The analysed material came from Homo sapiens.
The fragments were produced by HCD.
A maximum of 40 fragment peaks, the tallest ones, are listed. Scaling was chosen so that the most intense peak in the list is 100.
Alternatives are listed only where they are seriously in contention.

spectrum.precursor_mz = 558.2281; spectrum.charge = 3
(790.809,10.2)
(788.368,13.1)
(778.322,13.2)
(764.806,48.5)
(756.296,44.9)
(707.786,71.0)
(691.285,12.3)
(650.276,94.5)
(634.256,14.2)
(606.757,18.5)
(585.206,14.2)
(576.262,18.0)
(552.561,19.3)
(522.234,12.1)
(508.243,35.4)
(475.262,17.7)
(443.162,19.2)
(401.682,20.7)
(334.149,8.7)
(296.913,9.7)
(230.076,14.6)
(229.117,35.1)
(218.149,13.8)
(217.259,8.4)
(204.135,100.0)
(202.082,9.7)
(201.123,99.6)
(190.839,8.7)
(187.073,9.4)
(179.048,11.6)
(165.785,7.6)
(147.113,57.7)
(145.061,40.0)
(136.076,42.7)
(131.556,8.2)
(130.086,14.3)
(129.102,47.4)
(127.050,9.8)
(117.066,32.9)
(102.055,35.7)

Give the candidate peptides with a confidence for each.
GSNDSDRYSDNEEGK
How sure: very strong, 99%

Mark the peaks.
Imm-E 102.055
a2 117.066
b2-18 127.050
y1-18 129.102
y1-17 130.086
Imm-Y 136.076
b2 145.061
y1 147.113
internal EG 187.073
internal SN 202.082
y2 204.135
internal ND 230.076
precursor-17^3 552.561
y5 576.262
y10^2 606.757
y11^2 650.276
y6 691.285
y12^2 707.786
y13-17^2 756.296
y13^2 764.806
y7 778.322

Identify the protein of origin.
Lamina-associated polypeptide 2, isoform alpha (TMPO, P42166), residues 176 to 190.

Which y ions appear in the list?
y1, y2, y5, y6, y7, y10, y11, y12 and y13.

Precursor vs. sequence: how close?
The mass error is +1.0 ppm, as the calculated m/z is 558.2276.